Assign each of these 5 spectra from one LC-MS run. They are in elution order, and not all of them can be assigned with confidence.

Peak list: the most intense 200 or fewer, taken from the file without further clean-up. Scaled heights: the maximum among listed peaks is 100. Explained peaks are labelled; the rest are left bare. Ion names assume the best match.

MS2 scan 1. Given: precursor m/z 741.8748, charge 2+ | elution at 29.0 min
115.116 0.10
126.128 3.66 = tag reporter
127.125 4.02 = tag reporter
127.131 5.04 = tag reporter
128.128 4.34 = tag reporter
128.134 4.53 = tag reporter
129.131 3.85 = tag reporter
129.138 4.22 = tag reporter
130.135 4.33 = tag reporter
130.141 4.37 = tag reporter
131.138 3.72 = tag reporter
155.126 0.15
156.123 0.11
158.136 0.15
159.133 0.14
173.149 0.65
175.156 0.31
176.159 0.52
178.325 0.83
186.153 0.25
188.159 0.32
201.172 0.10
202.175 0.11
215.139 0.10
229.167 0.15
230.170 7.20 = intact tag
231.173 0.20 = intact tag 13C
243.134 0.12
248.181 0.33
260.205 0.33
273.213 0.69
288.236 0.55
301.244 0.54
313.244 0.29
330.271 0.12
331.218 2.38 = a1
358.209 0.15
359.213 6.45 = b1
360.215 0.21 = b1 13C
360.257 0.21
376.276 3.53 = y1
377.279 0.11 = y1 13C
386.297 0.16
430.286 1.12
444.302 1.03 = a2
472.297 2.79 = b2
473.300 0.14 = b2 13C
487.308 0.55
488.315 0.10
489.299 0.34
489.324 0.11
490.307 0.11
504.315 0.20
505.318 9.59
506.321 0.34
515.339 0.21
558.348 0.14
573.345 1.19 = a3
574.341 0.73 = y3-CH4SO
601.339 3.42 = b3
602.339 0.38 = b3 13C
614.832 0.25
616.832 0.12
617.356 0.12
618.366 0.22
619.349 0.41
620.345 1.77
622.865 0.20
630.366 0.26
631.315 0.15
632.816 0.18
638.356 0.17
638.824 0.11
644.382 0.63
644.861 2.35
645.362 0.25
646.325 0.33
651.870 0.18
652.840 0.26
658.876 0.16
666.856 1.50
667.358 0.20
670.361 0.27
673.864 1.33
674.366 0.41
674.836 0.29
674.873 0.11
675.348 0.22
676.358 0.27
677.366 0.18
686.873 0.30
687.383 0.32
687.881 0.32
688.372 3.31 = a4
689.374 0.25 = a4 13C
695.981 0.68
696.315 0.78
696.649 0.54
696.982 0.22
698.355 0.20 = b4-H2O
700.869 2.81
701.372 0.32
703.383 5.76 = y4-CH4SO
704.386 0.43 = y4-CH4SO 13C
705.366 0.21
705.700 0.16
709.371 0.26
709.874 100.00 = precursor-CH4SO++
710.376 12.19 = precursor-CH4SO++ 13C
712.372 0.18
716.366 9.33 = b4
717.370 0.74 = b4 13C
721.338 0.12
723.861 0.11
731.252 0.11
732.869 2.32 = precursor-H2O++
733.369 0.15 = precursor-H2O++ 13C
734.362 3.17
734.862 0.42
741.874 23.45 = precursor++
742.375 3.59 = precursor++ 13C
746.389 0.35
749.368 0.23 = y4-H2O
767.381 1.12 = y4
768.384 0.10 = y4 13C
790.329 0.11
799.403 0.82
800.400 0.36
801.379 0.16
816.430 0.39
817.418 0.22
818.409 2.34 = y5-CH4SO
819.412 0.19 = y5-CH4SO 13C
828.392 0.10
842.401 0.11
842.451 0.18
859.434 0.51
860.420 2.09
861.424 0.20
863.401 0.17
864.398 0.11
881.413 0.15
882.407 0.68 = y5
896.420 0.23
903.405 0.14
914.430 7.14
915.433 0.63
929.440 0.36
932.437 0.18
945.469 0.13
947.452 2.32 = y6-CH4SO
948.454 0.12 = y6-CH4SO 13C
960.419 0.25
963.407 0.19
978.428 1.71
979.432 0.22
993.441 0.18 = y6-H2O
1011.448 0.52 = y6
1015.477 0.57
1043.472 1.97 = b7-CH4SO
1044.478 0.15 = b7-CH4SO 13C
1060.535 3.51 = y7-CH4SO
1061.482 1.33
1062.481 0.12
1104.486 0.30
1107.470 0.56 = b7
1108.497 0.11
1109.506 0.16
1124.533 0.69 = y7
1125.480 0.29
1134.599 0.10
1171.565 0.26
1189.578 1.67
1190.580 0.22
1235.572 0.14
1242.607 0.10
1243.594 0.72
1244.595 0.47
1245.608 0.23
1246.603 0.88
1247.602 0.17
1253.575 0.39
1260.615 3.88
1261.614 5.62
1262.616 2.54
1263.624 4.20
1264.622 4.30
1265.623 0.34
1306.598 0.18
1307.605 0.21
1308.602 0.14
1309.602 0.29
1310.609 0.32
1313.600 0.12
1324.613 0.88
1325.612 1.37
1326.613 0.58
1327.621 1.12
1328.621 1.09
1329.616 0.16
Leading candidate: (+229.16)-EIEN(+0.98)EDM(+15.99)K(+229.16), confident
Modified residues: a TMT 6/10/11-plex tag on the N-terminus, deamidation on N4, oxidation on M7 and a TMT 6/10/11-plex tag on K8
Error: +1.7 ppm
Matched intensity: 72%
Cleavages seen: 5 of 7

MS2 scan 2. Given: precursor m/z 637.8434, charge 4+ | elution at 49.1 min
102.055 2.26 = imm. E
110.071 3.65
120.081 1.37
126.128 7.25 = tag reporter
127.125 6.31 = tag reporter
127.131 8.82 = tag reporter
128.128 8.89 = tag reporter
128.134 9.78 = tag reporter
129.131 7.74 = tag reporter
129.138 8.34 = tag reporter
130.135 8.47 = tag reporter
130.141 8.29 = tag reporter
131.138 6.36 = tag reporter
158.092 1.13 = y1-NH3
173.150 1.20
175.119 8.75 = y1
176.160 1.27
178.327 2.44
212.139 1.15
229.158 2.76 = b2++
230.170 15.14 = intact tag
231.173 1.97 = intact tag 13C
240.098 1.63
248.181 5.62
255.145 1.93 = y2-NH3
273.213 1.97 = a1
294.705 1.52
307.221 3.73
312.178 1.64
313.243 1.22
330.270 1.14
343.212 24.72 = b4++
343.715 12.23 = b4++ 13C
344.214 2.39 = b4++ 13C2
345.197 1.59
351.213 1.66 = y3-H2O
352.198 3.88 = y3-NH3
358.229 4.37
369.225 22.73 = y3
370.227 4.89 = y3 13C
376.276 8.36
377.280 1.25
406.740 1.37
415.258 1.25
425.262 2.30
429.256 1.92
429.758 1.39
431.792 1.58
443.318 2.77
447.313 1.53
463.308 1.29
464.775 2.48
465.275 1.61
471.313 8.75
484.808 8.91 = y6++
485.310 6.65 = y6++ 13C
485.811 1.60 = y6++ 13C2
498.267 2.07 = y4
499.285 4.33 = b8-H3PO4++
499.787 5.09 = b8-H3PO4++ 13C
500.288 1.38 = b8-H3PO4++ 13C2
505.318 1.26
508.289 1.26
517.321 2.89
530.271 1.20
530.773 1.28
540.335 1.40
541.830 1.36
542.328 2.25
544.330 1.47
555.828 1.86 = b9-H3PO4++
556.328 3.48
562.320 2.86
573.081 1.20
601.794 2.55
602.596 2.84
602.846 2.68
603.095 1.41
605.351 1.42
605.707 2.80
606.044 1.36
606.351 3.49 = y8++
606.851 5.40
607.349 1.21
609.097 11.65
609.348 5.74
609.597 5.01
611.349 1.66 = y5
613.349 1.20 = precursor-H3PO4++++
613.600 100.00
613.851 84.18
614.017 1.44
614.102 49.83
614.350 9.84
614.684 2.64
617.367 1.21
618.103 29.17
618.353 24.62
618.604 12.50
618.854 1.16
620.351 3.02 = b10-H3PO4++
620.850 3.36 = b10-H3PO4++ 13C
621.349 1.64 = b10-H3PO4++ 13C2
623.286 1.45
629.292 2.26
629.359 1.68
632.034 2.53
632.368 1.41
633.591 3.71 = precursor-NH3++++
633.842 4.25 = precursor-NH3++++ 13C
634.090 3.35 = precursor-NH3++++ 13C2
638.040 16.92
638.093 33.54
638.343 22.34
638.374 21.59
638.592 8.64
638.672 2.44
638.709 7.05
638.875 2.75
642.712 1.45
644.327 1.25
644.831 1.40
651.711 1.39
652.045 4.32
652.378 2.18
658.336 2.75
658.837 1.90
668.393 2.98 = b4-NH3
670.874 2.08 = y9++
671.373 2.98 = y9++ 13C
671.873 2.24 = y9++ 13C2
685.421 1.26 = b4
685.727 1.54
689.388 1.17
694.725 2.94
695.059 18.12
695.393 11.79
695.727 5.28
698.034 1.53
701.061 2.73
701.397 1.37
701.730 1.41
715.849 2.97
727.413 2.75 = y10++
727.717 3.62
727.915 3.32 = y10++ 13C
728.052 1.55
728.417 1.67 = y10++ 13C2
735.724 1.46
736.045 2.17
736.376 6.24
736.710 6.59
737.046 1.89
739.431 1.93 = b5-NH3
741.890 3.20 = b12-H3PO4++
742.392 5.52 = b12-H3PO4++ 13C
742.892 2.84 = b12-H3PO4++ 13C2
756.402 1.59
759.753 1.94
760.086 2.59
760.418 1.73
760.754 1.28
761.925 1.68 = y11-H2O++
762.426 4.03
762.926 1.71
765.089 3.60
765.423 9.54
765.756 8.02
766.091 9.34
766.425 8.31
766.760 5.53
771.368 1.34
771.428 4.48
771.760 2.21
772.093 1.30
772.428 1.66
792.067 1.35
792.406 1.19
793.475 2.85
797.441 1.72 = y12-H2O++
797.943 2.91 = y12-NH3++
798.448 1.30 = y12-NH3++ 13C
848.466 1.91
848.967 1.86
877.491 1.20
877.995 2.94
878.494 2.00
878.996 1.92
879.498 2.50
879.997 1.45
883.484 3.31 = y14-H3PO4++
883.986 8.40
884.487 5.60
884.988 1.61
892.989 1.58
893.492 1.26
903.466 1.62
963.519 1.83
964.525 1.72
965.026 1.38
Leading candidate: (+229.16)-ARLN(+0.98)AT(+79.97)ASLEQDK(+229.16)IEPPR, fairly confident
Modified residues: a TMT 6/10/11-plex tag on the N-terminus, deamidation on N4, phosphorylation on T6 and a TMT 6/10/11-plex tag on K13
Error: -0.7 ppm
Matched intensity: 27%
Cleavages seen: 10 of 17

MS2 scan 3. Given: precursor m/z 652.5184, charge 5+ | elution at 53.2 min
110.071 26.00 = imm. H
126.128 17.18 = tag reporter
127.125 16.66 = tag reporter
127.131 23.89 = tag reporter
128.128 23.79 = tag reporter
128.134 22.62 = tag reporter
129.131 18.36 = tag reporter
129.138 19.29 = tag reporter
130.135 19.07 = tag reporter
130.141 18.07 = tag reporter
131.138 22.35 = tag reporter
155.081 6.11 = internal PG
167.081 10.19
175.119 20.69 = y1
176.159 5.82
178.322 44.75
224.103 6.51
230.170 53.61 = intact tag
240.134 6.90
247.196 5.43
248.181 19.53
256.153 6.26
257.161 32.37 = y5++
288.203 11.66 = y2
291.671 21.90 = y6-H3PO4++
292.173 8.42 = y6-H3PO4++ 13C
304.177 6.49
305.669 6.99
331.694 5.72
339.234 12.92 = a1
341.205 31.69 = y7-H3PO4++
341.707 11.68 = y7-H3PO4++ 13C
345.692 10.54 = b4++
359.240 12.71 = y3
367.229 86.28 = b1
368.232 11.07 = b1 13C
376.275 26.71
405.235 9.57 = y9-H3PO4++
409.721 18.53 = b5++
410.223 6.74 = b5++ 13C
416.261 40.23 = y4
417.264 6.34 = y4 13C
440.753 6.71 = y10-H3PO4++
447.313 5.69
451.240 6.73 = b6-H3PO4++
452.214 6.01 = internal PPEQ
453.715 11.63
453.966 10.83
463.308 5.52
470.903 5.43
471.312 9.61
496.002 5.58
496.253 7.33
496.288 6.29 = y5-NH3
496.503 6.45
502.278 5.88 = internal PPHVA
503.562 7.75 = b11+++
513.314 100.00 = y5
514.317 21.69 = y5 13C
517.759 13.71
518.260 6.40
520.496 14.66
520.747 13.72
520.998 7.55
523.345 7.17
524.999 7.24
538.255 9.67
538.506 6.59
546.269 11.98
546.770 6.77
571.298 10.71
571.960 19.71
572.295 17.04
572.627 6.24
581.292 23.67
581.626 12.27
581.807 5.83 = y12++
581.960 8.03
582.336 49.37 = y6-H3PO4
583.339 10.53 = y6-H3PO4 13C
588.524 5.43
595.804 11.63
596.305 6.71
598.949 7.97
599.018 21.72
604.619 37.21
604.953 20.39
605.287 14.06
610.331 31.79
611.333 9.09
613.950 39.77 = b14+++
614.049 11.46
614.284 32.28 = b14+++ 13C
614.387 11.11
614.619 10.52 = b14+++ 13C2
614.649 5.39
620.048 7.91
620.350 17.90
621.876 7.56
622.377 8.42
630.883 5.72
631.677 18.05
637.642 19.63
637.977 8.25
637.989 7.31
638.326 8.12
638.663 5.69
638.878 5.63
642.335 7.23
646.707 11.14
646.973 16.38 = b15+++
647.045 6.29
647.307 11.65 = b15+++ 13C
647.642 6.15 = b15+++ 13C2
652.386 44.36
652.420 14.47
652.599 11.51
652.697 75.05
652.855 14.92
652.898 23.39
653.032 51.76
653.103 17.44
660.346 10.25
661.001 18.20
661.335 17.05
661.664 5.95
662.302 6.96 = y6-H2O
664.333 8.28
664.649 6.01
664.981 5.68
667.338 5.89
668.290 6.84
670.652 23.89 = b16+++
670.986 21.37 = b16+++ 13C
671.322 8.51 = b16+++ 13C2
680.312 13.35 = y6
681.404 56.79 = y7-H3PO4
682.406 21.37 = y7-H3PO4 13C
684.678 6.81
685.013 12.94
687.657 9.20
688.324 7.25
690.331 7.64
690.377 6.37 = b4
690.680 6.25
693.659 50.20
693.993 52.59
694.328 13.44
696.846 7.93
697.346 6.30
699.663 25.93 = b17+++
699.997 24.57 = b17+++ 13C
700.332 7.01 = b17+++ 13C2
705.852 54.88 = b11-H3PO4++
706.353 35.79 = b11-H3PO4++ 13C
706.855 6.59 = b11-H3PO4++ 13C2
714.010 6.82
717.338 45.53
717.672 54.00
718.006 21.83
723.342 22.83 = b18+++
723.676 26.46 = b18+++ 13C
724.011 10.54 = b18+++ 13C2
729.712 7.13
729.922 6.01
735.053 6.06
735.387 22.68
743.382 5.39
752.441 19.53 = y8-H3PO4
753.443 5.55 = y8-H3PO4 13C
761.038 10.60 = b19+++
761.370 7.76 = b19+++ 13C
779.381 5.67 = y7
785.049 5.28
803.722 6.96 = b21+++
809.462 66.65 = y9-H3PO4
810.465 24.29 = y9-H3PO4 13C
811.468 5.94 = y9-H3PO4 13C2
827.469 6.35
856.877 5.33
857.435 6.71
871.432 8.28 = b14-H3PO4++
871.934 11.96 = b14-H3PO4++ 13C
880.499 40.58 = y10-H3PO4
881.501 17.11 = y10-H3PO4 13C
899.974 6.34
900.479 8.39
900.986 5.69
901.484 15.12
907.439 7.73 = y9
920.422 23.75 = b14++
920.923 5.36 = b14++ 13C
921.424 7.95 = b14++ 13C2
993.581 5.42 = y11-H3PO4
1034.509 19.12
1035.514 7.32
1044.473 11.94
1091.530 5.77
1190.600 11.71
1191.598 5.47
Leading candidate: (+229.16)-HPPEQT(+79.97)N(+0.98)GVHTPPHVASALAGAVS(+79.97)PGALR, fairly confident
Modified residues: a TMT 6/10/11-plex tag on the N-terminus, phosphorylation on T6, deamidation on N7 and phosphorylation on S24
Error: -0.9 ppm
Matched intensity: 51%
Cleavages seen: 19 of 28

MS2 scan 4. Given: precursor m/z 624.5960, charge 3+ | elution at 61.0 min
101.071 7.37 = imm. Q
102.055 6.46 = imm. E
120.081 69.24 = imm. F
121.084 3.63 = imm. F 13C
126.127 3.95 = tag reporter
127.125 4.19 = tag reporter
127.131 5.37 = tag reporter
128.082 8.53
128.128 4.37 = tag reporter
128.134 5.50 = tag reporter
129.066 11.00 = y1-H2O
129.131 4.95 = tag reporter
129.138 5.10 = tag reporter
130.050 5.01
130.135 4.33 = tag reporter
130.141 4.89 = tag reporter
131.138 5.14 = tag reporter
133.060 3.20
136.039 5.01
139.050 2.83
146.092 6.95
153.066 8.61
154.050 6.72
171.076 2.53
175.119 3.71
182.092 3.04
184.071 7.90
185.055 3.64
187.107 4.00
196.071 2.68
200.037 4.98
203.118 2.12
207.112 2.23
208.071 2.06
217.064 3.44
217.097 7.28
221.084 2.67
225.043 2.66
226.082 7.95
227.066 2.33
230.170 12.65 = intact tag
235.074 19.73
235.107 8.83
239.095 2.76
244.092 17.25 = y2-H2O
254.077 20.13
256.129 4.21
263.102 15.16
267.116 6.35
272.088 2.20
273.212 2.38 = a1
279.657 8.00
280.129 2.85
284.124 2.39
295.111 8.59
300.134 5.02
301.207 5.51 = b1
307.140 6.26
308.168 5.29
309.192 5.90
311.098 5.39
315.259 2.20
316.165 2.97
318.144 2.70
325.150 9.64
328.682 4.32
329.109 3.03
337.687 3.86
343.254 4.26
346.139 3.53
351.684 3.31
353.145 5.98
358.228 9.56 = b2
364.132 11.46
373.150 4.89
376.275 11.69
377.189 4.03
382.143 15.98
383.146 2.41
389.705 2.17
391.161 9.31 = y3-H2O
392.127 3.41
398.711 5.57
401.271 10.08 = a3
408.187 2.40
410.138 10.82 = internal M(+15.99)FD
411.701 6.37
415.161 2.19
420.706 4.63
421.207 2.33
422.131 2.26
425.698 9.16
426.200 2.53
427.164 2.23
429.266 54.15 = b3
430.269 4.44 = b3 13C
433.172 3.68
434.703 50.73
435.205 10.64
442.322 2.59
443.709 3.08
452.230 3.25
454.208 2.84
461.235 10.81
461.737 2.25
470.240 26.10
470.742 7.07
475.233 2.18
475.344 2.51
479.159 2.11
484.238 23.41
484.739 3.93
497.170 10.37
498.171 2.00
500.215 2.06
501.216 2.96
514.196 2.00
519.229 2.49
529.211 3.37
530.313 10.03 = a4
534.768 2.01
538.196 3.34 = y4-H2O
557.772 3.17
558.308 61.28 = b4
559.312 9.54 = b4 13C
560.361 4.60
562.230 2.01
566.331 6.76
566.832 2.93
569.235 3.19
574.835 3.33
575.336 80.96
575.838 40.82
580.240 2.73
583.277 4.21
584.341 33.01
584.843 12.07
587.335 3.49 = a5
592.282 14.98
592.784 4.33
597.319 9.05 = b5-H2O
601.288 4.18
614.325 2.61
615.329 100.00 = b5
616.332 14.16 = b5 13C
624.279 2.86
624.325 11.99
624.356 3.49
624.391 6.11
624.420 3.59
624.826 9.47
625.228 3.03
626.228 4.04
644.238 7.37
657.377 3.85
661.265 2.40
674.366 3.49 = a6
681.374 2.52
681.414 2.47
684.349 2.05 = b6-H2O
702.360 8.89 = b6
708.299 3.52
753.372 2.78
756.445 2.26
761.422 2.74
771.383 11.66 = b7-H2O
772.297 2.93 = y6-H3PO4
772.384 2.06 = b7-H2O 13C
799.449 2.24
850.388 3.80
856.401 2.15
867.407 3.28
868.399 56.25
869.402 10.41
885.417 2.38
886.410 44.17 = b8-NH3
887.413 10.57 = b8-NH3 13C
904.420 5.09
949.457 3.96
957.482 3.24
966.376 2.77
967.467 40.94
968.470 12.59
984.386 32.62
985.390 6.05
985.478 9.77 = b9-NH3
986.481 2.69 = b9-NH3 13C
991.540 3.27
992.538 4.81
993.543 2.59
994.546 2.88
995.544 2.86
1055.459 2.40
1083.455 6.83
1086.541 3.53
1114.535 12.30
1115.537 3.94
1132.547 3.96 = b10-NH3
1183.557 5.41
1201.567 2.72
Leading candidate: (+229.16)-AGAEGSSNVFS(+79.97)M(+15.99)FDQ, tentative

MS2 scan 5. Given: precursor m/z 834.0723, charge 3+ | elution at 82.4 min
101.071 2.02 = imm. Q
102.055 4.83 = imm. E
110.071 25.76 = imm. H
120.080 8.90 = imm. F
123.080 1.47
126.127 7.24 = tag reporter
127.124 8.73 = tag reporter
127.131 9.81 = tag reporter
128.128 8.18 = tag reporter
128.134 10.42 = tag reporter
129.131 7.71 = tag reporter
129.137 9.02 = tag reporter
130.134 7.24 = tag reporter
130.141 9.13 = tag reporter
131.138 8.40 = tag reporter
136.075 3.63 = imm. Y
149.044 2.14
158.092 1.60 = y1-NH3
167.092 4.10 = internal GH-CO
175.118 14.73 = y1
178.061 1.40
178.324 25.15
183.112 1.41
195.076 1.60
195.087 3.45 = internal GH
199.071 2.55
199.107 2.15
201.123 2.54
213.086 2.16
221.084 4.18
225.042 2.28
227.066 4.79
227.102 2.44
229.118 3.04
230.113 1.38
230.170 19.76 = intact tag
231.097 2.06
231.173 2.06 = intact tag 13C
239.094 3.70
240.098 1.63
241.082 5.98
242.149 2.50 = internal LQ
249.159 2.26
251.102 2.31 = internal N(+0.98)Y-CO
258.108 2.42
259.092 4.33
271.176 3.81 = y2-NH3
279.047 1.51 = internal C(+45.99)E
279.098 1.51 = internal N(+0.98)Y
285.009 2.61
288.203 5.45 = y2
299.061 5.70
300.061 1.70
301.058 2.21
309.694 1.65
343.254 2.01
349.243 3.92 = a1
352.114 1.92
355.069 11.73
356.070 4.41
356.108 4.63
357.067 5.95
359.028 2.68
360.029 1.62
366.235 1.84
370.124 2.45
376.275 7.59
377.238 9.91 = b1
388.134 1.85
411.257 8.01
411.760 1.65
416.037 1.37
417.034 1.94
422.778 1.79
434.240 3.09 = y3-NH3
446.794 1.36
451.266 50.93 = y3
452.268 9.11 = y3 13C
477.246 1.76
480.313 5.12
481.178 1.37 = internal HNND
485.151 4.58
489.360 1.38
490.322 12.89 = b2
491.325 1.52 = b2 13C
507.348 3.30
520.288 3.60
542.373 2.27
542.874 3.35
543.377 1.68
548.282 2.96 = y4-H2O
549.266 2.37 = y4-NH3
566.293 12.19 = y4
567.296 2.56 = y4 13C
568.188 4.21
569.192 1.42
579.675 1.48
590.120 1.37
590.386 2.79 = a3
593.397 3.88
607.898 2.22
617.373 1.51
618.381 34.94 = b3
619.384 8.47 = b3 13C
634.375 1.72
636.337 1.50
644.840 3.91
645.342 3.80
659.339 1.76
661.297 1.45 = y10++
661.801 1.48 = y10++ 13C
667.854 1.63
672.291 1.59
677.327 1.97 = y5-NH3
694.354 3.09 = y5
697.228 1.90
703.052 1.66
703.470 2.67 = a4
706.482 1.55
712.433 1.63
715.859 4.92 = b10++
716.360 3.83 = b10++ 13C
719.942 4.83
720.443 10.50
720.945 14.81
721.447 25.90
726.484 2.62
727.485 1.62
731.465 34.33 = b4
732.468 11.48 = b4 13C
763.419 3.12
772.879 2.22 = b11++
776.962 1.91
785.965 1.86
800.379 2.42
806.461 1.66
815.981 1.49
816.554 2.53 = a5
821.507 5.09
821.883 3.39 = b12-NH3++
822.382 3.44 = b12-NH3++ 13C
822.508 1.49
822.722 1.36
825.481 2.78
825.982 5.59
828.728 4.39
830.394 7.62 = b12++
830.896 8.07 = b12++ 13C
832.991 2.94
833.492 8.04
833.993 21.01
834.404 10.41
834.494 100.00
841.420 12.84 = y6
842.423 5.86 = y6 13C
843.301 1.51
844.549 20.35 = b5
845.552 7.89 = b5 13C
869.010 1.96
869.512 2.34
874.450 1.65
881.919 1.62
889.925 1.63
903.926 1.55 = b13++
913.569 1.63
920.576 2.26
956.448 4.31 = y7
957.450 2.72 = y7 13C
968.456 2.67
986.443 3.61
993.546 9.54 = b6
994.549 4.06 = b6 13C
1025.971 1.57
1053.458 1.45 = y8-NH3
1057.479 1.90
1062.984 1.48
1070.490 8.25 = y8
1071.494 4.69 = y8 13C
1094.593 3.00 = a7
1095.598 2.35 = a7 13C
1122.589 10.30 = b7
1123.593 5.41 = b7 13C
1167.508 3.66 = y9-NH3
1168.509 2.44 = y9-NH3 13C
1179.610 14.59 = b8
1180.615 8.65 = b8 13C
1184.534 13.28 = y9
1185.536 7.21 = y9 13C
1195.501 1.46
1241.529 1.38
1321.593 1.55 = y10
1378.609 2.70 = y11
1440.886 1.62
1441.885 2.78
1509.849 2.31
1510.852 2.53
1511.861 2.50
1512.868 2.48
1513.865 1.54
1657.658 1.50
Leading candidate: (+229.16)-FLQLLC(+45.99)EGHNNDFQN(+0.98)YLR, confident
Modified residues: a TMT 6/10/11-plex tag on the N-terminus, methylthio (MMTS) blocking on C6 and deamidation on N15
Error: +2.9 ppm
Matched intensity: 54%
Cleavages seen: 17 of 17

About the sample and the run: The sample analysed here came from Mus musculus. The study asks how the natural compound Corylin delays aging in mice, using proteome, phosphoproteome and lysine acetylome profiling of quadriceps, kidney and liver from male and female mice. Young, aged, and aged Corylin-treated mice are compared, with samples multiplexed by TMT 10-plex labeling alongside a pooled reference channel. These runs are the phosphoproteome part. Recorded for this sample: strain: C57BL/6J; material: quadriceps muscle; extract: TiO2 phosphopeptide enrichment (acetyl-lysine flow-through); sex: male; mixed groups: young, aged, aged + Corylin, pooled reference. The digest was prepared with trypsin. The experiment used Orbitrap Fusion Lumos as its mass spectrometer.